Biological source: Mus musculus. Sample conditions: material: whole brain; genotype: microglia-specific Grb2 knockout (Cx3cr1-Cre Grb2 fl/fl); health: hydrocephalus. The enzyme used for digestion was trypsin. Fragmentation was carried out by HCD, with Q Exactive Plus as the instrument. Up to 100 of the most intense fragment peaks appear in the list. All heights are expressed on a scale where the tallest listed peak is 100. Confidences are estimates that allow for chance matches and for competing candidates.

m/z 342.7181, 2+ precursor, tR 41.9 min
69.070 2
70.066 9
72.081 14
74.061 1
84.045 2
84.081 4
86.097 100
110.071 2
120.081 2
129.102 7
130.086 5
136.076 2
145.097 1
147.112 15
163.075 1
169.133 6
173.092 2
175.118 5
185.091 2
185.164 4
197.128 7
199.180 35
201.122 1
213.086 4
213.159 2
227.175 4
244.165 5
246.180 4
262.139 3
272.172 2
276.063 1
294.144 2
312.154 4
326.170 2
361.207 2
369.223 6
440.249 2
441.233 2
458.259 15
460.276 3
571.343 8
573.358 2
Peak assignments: nothing assigned
Peptide call: unknown
Precursor neutral mass: 683.422 Da